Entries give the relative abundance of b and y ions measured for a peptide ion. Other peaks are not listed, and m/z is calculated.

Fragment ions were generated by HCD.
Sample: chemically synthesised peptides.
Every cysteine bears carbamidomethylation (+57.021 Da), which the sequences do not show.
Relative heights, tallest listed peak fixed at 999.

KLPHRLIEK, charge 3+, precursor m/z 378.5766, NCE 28
(147.113; 210) y1, (242.186; 30) b2, (276.155; 40) y2, (398.245; 160) y6++,
(446.772; 999) y7++, (476.298; 100) b4, (494.309; 50) b8++, (503.314; 180) y8++,
(658.425; 50) y5, (795.484; 90) y6

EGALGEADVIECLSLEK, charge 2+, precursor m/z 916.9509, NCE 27
(147.113; 140) y1, (187.071; 220) b2, (258.108; 989) b3, (276.155; 150) y2,
(371.193; 240) b4, (389.239; 170) y3, (428.214; 80) b5, (476.271; 420) y4,
(557.257; 200) b6, (589.356; 140) y5, (628.294; 150) b7, (731.858; 40) y13++,
(743.321; 170) b8, (749.386; 300) y6, (788.400; 110) y14++, (842.389; 170) b9,
(878.429; 639) y7, (955.473; 110) b10, (991.513; 829) y8, (1090.581; 370) y9,
(1205.608; 609) y10, (1244.546; 40) b12, (1276.645; 899) y11, (1405.688; 270) y12,
(1462.709; 999) y13, (1575.793; 70) y14

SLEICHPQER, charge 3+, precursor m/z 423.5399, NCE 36
(175.119; 210) y1, (201.123; 90) b2, (265.140; 30) y4++, (304.162; 50) y2,
(333.670; 70) y5++, (413.685; 50) y6++, (432.220; 50) y3, (470.227; 10) y7++,
(529.273; 999) y4, (534.748; 10) y8++, (666.332; 230) y5, (826.362; 190) y6,
(939.447; 20) y7

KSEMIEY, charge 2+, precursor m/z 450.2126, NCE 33
(182.081; 999) y1, (216.134; 60) b2, (311.124; 20) y2, (345.177; 130) b3,
(476.217; 300) b4, (589.301; 260) b5, (718.344; 110) b6

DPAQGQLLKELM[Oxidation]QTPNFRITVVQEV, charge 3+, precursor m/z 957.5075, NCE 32
(118.086; 485) y1, (213.087; 799) b2, (247.129; 285) y2, (284.124; 999) b3,
(375.187; 400) y3, (412.183; 799) b4, (469.204; 285) b5, (474.256; 86) y4,
(540.788; 114) b10++, (597.263; 342) b6, (651.364; 86) y11++, (670.848; 171) b12++,
(710.347; 571) b7, (734.877; 114) b13++, (785.401; 143) b14++, (823.431; 542) b8,
(1042.533; 114) b18++, (1080.568; 114) b10, (1149.599; 143) b20++, (1199.133; 342) b21++,
(1204.668; 86) y10, (1248.668; 371) b22++, (1301.721; 571) y11, (1312.697; 200) b23++

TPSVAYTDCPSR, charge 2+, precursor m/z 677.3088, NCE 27
(175.119; 20) y1, (199.108; 210) b2, (286.140; 130) b3, (359.204; 70) y3,
(385.208; 120) b4, (456.245; 140) b5, (519.234; 260) y4, (578.259; 20) y10++,
(619.309; 30) b6, (626.785; 370) y11++, (634.261; 120) y5, (735.309; 340) y6,
(835.383; 40) b8, (898.372; 659) y7, (969.409; 999) y8, (995.414; 20) b9,
(1068.478; 200) y9, (1155.510; 360) y10, (1252.563; 20) y11

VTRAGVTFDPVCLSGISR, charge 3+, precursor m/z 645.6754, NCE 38
(175.119; 150) y1, (201.123; 80) b2, (262.151; 80) y2, (343.203; 10) b7++,
(357.224; 50) b3, (375.235; 10) y3, (428.262; 20) b4, (432.257; 180) y4,
(474.251; 50) b9++, (485.283; 70) b5, (494.766; 40) y9++, (519.289; 490) y5,
(522.777; 10) b10++, (584.352; 180) b6, (632.373; 360) y6, (685.399; 190) b7,
(792.403; 989) y7, (832.468; 110) b8, (891.472; 200) y8, (947.495; 999) b9,
(988.524; 310) y9, (1044.547; 20) b10, (1103.551; 10) y10, (1143.616; 60) b11

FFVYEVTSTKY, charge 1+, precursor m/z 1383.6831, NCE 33
(295.144; 999) b2, (310.176; 230) y2, (394.213; 709) b3, (411.224; 90) y3,
(498.256; 160) y4, (557.276; 140) b4, (599.304; 300) y5, (686.318; 390) b5,
(698.372; 160) y6, (785.387; 100) b6, (827.415; 80) y7, (886.435; 60) b7,
(990.478; 100) y8, (1089.546; 30) y9

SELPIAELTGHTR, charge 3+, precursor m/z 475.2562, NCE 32
(175.119; 60) y1, (207.116; 20) y3++, (217.082; 999) b2, (235.627; 10) y4++,
(276.167; 50) y2, (286.151; 30) y5++, (330.166; 50) b3, (342.693; 40) y6++,
(407.214; 40) y7++, (413.226; 40) y3, (442.733; 180) y8++, (470.247; 200) y4,
(499.275; 100) y9++, (547.801; 450) y10++, (571.295; 330) y5, (604.343; 70) y11++,
(684.379; 270) y6, (813.421; 240) y7, (884.458; 779) y8, (997.543; 170) y9,
(1094.595; 20) y10

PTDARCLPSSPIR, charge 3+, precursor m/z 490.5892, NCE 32
(175.119; 90) y1, (199.108; 50) b2, (314.135; 20) b3, (328.690; 80) y6++,
(351.155; 110) b6++, (385.256; 70) y3, (407.697; 60) b7++, (456.224; 20) b8++,
(472.288; 90) y4, (499.740; 10) b9++, (541.273; 20) b5, (543.298; 20) y9++,
(559.320; 180) y5, (578.816; 719) y10++, (636.330; 480) y11++, (656.373; 440) y6,
(686.854; 999) y12++, (701.304; 60) b6, (769.457; 20) y7, (814.388; 80) b7,
(929.487; 30) y8

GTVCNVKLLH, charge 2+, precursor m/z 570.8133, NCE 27
(156.077; 999) y1, (159.076; 60) b2, (258.145; 20) b3, (269.161; 100) y2,
(382.245; 60) y3, (418.175; 20) b4, (442.245; 280) y7++, (491.779; 360) y8++,
(510.340; 120) y4, (542.303; 130) y9++, (609.408; 90) y5, (631.287; 80) b6,
(723.451; 180) y6, (759.382; 20) b7, (872.466; 150) b8, (883.482; 380) y7,
(982.550; 90) y8, (985.550; 390) b9

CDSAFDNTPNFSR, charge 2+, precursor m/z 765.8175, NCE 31
(175.119; 120) y1, (262.151; 170) y2, (276.065; 579) b2, (363.097; 599) b3,
(409.219; 80) y3, (434.134; 200) b4, (523.262; 20) y4, (581.202; 30) b5,
(620.315; 999) y5, (696.229; 30) b6, (721.363; 310) y6, (835.406; 639) y7,
(950.433; 979) y8, (1097.501; 949) y9, (1168.538; 320) y10, (1255.570; 390) y11,
(1370.597; 60) y12

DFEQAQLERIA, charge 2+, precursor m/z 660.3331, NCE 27
(203.139; 110) y2, (263.103; 619) b2, (359.240; 460) y3, (365.216; 10) y6++,
(392.145; 420) b3, (400.735; 10) y7++, (464.764; 60) y8++, (488.283; 569) y4,
(520.204; 200) b4, (529.285; 70) y9++, (559.267; 440) b9++, (591.241; 300) b5,
(601.367; 659) y5, (602.820; 20) y10++, (615.809; 20) b10++, (719.299; 100) b6,
(729.425; 749) y6, (800.462; 999) y7, (832.384; 90) b7, (928.521; 569) y8,
(961.426; 40) b8, (1057.564; 280) y9, (1117.527; 180) b9